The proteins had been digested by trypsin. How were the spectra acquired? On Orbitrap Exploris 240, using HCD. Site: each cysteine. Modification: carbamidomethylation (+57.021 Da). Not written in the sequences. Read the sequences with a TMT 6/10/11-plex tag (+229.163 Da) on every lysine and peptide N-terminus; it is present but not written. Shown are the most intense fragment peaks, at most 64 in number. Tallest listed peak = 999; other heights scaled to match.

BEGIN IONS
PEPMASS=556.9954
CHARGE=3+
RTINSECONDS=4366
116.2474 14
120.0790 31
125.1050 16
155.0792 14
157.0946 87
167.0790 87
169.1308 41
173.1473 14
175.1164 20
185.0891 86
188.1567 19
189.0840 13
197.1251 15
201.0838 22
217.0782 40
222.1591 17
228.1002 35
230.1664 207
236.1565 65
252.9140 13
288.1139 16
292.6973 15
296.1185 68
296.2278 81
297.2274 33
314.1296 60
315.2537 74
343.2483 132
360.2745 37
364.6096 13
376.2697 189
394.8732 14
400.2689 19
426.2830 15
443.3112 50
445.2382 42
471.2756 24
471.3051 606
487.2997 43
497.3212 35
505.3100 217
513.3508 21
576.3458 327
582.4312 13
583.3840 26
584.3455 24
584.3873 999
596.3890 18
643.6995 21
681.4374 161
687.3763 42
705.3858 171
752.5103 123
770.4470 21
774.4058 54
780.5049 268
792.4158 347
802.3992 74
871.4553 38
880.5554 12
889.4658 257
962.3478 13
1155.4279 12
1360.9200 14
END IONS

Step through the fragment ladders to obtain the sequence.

The precursor at m/z 556.9954 with charge 3+ has a neutral mass of 1667.964 Da.

y ladder, read from the C-terminal end, beginning with water plus a proton (19.018):
y1 376.2697: +357.2519 = K(+229.16)
y2 505.3100: +129.0403 = E
y3 576.3458: +71.0358 = A
y4 705.3858: +129.0400 = E
y5 792.4158: +87.0300 = S
y6 889.4658: +97.0500 = P
Final y -> MH+: 779.51 = an unread stretch

Stepping through the b ions from the N-terminus, beginning from a proton (1.007):
b1 343.2483: +342.2410 = L/I with the terminal +229.16
b2 471.3051: +128.0568 = Q
b3 584.3873: +113.0822 = L/I
b4 681.4374: +97.0501 = P
b5 780.5049: +99.0675 = V

The matched sequence, IQLPVPSEAEK, has a theoretical mass of 1667.986 Da. Caveat: nothing in these steps tells L from I.

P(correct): 99%
Fragment annotation:
584.3873  b3
471.3051  b2
792.4158  y5
576.3458  y3
780.5049  b5
889.4658  y6
505.3100  y2
230.1664  tag ion
376.2697  y1
705.3858  y4
681.4374  b4
343.2483  b1
752.5103  a5
167.0790  int PS-H2O
157.0946  int PS-CO
185.0891  int PS
315.2537  a1
296.1185  int PSE-H2O
314.1296  int PSE
774.4058  y5-H2O
443.3112  a2
487.2997  y2-H2O
687.3763  y4-H2O
445.2382  y6++
169.1308  int PV-CO
217.0782  int SE
871.4553  y6-H2O
201.0838  int EA
288.1139  int SEA
197.1251  int PV
189.0840  int SE-CO